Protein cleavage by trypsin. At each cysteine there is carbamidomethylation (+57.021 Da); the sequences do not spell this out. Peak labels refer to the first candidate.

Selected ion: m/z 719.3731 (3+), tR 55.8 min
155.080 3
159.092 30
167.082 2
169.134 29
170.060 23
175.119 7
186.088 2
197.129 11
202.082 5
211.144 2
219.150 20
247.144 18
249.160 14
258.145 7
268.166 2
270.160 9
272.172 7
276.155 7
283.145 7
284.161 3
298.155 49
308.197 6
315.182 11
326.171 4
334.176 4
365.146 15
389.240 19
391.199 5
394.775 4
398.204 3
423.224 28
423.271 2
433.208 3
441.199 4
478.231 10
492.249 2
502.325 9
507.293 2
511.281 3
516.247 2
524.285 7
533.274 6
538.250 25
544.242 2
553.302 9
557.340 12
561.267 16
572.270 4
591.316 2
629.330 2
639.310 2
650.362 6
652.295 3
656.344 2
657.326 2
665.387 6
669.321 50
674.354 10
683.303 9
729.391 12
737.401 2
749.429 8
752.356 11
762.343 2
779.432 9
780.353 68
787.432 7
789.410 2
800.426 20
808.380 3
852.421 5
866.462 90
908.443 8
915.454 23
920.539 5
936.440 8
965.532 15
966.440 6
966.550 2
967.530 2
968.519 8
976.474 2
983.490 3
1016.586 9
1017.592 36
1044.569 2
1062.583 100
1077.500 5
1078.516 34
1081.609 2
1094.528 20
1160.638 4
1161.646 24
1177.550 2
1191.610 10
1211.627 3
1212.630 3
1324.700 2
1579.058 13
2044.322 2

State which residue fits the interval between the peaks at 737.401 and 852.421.
The distance between the peaks is 115.020, which fits the residue mass of aspartate (D), 115.027.

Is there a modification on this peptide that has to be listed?
No, none.

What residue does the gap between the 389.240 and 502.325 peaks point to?
The difference is 113.085, which corresponds to leucine or isoleucine (L/I), residue mass 113.084.

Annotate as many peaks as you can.
276.155	y2
389.240	y3
502.325	y4
665.387	y5
779.432	y6
866.462	y7
965.532	y8
1062.583	y9
315.182	b2
737.401	b6
852.421	b7
1094.528	b10
258.145	y2-H2O
1044.569	y9-H2O
298.155	b2-NH3
1077.500	b10-NH3
284.161	int PVS
308.197	int PPL
326.171	int PLD
365.146	int SNY
391.199	int NYI
398.204	int PVSN
423.224	int PPLD
441.199	int PLDD
478.231	int SNYI
538.250	int PPLDD
561.267	int PVSNY
674.354	int PVSNYI
159.092	Imm-W

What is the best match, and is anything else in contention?
WKPPLDDGGQPVSNYILEK
Confidence in the match: confident, 99%
Alternatives: none
Further peaks fit a co-eluting peptide: IYGSPGIVFTVQR (2+), giving y1 175.119, b3 334.176, y5 650.362, y6 749.429, b8 787.432, y9 1016.586, y11 1160.638